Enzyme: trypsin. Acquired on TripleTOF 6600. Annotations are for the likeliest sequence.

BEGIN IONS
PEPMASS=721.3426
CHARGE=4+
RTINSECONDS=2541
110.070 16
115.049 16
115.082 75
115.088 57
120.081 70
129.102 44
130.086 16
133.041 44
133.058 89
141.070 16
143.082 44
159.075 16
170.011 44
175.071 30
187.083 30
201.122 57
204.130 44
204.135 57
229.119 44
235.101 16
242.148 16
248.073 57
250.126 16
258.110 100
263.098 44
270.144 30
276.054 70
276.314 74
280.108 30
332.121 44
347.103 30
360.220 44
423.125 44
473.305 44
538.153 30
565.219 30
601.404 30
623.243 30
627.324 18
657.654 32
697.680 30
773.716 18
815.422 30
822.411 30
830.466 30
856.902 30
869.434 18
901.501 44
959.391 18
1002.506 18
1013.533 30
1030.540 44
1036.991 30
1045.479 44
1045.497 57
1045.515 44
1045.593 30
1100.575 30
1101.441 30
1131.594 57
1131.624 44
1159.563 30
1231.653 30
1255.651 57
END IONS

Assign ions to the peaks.
110.070: immonium H
115.088: a2
120.081: immonium F
129.102: y1-H2O
130.086: y1-NH3
133.041: immonium C(cam)
143.082: b2
204.135: y2
258.110: b3
347.103: int(ADC(+57.02))
360.220: y4
473.305: y5
538.153: int(DC(+57.02)FD)
565.219: b5
601.404: y6
822.411: y23^3
830.466: y8
901.501: y9
1013.533: y10-NH3
1030.540: y10
1036.991: y20-NH3^2
1045.515: y20^2
1131.594: y11
1159.563: y22^2

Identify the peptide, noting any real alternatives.
AADC(+57.02)FDLSSSSLNHM(+15.99)VTEADNKLGVGK
Est. probability: 98%

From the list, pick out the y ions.
y2, y4, y5, y6, y8, y9, y10, y11, y20, y22 and y23.

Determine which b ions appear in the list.
b2, b3 and b5.

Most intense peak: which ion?
The ion observed at m/z 258.110 is b3. It represents the first 3 residues (AAD), charge 1+.

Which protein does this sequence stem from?
DUF7705 domain-containing protein (VIT_07s0005g02710, F6HZG4), residues 73 to 99 (other genes whose proteins hold it: 2).